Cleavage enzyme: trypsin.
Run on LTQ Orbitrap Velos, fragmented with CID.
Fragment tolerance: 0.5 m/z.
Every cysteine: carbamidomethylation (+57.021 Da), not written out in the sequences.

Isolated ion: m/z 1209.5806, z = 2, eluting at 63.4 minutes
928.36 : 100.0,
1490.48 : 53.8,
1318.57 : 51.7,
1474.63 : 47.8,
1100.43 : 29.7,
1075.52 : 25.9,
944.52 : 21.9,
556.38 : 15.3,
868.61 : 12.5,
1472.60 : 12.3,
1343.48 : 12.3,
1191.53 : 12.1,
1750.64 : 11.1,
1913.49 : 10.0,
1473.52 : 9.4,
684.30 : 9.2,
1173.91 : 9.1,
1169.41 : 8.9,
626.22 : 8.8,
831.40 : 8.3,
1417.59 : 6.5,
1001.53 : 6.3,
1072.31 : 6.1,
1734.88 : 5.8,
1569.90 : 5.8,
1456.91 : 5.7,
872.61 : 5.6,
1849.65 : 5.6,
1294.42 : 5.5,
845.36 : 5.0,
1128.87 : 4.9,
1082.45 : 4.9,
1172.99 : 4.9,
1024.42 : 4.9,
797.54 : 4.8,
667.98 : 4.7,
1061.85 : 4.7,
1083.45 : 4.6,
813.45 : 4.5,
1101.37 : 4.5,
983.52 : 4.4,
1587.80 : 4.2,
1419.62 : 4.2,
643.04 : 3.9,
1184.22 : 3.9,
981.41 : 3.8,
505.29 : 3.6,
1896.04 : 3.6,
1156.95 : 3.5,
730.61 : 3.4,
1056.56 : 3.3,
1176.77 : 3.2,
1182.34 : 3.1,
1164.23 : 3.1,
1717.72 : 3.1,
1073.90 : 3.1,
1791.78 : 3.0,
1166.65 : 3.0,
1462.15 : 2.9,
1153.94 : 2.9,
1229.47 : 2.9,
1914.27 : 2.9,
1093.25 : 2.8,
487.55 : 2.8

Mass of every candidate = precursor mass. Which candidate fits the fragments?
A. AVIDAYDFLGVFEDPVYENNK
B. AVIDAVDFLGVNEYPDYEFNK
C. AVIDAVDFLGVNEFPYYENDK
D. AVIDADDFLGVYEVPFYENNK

Select C (AVIDAVDFLGVNEFPYYENDK).

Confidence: confident, 99%
Annotated peaks: 505.29 (y4) | 684.30 (b7) | 831.40 (b8 or y6) | 928.36 (y7) | 944.52 (b9) | 983.52 (b10-H2O) | 1001.53 (b10) | 1075.52 (y8) | 1082.45 (b11-H2O) | 1100.43 (b11) | 1101.37 (b11 isotope) | 1173.91 (y20²⁺) | 1318.57 (y10) | 1343.48 (b13) | 1417.59 (y11) | 1472.60 (b14-H2O) | 1473.52 (b14-H2O isotope) | 1474.63 (y12) | 1490.48 (b14) | 1717.72 (y14-NH3) | 1734.88 (y14) | 1750.64 (b16) | 1849.65 (y15) | 1896.04 (b17-H2O)